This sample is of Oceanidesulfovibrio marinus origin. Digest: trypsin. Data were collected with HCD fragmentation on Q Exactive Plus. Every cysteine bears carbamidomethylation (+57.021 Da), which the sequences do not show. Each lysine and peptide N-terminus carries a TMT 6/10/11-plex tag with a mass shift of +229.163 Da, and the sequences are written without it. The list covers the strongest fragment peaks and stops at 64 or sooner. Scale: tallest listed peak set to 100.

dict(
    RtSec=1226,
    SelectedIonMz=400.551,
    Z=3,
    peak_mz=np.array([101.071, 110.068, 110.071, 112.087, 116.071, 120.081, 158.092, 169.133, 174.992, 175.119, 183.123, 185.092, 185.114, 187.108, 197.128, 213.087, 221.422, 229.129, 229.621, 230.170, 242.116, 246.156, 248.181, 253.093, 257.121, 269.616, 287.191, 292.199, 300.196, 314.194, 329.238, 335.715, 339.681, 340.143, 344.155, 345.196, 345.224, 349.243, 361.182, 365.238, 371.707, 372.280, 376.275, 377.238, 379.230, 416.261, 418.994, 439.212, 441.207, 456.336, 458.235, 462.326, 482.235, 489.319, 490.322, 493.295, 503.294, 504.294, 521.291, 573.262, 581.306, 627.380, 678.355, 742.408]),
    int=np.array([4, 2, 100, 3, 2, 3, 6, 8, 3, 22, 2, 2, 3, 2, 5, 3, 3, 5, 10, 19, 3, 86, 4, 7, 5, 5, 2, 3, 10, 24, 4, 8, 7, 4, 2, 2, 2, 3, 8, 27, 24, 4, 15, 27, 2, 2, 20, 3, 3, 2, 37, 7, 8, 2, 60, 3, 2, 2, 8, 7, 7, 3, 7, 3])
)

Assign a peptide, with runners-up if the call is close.
FLHDPDAR (99%)

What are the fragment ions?
110.071  imm. H
112.087  imm. R-17
120.081  imm. F
158.092  y1-17
175.119  y1
185.092  internal DP-28
213.087  internal DP
229.129  y2-17
229.621  y4^2+
230.170  tag ion
246.156  y2
253.093  internal HD
314.194  b3^2+
344.155  y3-17
349.243  a1
361.182  y3
371.707  b4^2+
377.238  b1
441.207  y4-17
458.235  y4
462.326  a2
490.322  b2
573.262  y5
627.380  b3
742.408  b4

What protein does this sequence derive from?
DEAD/DEAH box helicase (E8L03_14150, A0ABX6NMK5), residues 111 to 118 (shared; other genes: 1).

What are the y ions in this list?
y1, y2, y3, y4 and y5.

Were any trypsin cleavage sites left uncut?
Count: 0.

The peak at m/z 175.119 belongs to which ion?
m/z 175.119, ion y1, the last residue (R), charge 1+.